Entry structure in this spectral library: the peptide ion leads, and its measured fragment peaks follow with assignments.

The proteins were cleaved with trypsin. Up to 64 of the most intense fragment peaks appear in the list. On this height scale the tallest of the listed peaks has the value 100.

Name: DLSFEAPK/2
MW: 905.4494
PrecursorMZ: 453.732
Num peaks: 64
101.071 2
102.055 2 Imm-E
106.784 1
110.071 3
112.087 2
114.455 2
115.087 3
120.081 10 Imm-F
129.102 10 y1-H2O
130.087 5 y1-NH3
136.076 4
141.102 7 internal AP-CO
143.118 2
147.113 7 y1
156.102 5
158.092 2
169.096 2 internal AP
171.113 2
171.149 4
173.128 4
175.118 7
178.053 2
183.113 6
184.096 2
199.144 5
199.183 2
201.123 100 a2
207.113 9 internal SF-CO
208.144 4
212.839 2
226.155 6 y2-H2O
229.118 8 b2
235.108 8 internal SF
244.165 44 y2
255.145 5
271.043 2
272.171 3
298.141 2 b3-H2O
301.188 2
302.807 2
315.203 12 y3
364.151 8 internal SFE
369.634 1
398.209 2
401.214 1
408.257 3
426.234 3 y4-H2O
432.260 2
435.186 2 internal SFEA
436.253 2
444.246 6 y4
505.275 3
523.289 3
580.337 2
590.367 2
591.315 7 y5
608.376 7
618.362 7
636.358 2
660.326 2
672.395 2
678.345 34 y6
705.406 2
727.016 1
How sure: firm